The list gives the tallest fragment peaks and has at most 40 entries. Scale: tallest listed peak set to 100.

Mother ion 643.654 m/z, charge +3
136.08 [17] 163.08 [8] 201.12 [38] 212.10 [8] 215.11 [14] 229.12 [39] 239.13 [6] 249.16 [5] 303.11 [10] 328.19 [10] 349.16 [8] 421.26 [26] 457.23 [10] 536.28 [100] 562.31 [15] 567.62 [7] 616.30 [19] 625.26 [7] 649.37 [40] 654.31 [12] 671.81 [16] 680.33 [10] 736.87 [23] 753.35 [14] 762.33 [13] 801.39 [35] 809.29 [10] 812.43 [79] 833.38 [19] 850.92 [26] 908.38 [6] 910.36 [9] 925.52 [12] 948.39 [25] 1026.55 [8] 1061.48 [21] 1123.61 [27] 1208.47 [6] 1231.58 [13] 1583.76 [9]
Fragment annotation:
- y_2 +C(pam)R, 349.16
- y_5 +HFE, 762.33
- y_6 +A, 833.38
- y_7 +D, 948.39
- y_8 +I, 1061.48
- y_10 +GL, 1231.58
- y_10^2, 616.30
- y_11^2 +Q, 680.33
- y_12^2 +L, 736.87
- y_13^2 +E, 801.39
- y_14^2 +V, 850.92
- y_14^3, 567.62
- b_2 +DL, 229.12
- b_3 +V, 328.19
- b_4 +E, 457.23
- y_11-NH3^2, 671.81
- y_13-H2O, 1583.76
- a_2, 201.12
Plausible peptides:
1) DLVELQGLIDAHFEC(pam)R (prob. 99%)
Modifications: propionamide on C15; Monoisotopic mass: 1927.9462 Da; Explained intensity: 44%; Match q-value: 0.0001; Protein match: Troponin T type 3a (skeletal, fast) (tnnt3a, A0A8C4NRE8); Location: 98-113; Protein's organism: Dicentrarchus labrax; Neutral mass: 1927.940 Da; Residues whose order the peaks leave open: D1-L2, G7-L8, H12-E14, C15-R16

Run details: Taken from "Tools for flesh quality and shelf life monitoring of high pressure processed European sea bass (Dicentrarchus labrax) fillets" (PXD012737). The sample was obtained from Dicentrarchus labrax. Conditions of this sample: run type: pooled QC. For digestion, trypsin was used. Measured on TripleTOF 5600.